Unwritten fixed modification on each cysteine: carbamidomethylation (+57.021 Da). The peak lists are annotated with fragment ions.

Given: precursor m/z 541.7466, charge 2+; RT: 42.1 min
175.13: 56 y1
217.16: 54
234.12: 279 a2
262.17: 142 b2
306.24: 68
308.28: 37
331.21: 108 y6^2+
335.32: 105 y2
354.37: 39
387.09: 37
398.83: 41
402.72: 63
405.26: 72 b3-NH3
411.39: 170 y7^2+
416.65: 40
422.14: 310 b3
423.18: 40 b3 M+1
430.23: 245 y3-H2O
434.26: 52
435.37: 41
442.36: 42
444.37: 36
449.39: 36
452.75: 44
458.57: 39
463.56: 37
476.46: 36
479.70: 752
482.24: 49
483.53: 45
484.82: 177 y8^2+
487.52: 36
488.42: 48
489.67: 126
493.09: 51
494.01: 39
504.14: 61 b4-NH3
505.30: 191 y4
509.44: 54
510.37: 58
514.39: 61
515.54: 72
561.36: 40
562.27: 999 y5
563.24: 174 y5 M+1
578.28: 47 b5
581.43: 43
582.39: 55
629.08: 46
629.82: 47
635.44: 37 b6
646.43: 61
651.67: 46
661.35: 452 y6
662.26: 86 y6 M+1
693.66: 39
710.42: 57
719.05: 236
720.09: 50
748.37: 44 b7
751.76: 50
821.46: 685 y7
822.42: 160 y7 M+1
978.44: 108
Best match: NFCVGGLCR (confidence 99%)
Modifications: only the fixed ones | Calculated monoisotopic mass: 1081.4797 Da | Mass error: -1.0 ppm | Matched intensity: 61% | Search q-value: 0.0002 | Observed mass: 1081.479 Da | Order not shown by the fragments: none

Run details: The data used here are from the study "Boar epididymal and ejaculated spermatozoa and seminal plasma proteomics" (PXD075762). This one is from Sus scrofa domesticus. The study characterises the proteomes of boar epididymal spermatozoa, ejaculated spermatozoa and seminal plasma to identify seminal plasma proteins bound to ejaculated sperm. Pooled samples from several boars were separated by SDS-PAGE into 20 gel bands each, and each band was analysed by nanoLC-MS/MS, in technical triplicate for the sperm samples. Sample details: strain: Pietrain; material: ejaculated spermatozoa; health: mature fertile; fraction: gel band 3; extract: SDS extraction, SDS-PAGE in-gel tryptic digest. Digestion was done with trypsin. Acquisition details: instrument LTQ Orbitrap Velos, fragmentation CID. Fragment m/z values are accurate only to about 0.5.